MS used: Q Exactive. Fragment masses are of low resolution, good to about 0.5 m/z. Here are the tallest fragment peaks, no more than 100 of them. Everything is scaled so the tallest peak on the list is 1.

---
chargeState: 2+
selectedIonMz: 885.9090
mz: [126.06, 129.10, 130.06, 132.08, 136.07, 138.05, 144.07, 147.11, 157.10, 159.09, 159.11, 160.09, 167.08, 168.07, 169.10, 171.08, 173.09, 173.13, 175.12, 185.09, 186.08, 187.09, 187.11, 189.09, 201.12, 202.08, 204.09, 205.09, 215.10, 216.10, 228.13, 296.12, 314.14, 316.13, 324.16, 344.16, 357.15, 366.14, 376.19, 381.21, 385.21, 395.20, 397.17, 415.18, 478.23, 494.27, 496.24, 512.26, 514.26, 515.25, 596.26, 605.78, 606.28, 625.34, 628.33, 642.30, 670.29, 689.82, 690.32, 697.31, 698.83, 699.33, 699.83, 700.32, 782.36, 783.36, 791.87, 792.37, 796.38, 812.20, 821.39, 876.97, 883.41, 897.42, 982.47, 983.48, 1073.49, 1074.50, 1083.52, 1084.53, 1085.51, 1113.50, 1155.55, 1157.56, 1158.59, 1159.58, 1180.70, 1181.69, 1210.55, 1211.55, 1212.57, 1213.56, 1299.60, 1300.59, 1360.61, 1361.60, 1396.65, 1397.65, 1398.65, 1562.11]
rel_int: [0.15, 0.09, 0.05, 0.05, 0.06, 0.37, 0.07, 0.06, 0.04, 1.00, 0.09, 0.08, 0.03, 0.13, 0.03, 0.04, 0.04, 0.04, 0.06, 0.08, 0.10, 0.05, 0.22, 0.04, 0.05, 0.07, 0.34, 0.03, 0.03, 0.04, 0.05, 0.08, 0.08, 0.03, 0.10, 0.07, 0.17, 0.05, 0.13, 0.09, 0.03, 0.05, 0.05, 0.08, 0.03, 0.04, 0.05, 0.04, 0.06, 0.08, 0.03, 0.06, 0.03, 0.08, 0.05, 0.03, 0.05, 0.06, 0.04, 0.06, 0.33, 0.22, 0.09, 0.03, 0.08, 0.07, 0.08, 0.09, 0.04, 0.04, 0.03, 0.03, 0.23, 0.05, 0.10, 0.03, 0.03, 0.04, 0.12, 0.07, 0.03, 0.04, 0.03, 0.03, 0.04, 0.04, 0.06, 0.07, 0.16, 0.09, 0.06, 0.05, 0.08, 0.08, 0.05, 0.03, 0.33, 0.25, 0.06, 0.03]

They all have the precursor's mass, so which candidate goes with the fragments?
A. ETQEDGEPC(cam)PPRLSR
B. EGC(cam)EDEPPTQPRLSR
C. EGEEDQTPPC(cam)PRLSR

Final answer: C, EGEEDQTPPC(cam)PRLSR.

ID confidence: 99%
Assigned peaks: [(175.12, "y1"), (628.33, "y5"), (982.47, "y8"), (1083.52, "y9"), (1211.55, "y10"), (606.28, "y10++"), (821.39, "y14++"), (187.11, "b2"), (316.13, "b3"), (1396.65, "b12"), (698.83, "b12++"), (157.10, "y1-H2O"), (357.15, "y3-H2O"), (514.26, "y4-NH3"), (670.29, "b6-H2O"), (159.09, "a2"), (876.97, "precursor-H2O++"), (1084.53, "y9 isotope"), (1212.57, "y10 isotope"), (1397.65, "b12 isotope")]